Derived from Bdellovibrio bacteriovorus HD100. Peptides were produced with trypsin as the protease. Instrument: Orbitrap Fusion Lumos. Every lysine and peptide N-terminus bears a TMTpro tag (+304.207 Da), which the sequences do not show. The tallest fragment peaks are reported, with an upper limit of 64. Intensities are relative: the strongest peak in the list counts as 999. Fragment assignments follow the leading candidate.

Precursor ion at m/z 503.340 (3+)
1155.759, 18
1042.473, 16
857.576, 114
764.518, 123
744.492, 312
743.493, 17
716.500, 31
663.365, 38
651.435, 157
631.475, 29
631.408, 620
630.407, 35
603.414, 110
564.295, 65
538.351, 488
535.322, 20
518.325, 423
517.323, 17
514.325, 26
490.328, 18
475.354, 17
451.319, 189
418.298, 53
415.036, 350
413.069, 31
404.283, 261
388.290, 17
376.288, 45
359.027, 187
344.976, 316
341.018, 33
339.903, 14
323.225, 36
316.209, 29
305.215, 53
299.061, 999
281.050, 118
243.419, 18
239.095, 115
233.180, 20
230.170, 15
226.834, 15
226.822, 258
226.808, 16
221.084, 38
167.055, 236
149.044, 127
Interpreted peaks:
mz,ion
305.22,tag ion
376.29,a1
404.28,b1
451.32,y1
490.33,a2
518.33,b2
538.35,y2
603.41,a3
631.41,b3
651.44,y3
716.50,a4
744.49,b4
764.52,y4
857.58,b5
Possible identities:
1. VNLILISK, very strong, 99%
Mods: only the fixed ones; Elemental formula: C58[13C]14H128N12[15N]4O17; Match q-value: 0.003; Protein's organism: Bdellovibrio bacteriovorus; Observed mass: 1506.998 Da; Residues whose order the peaks leave open: none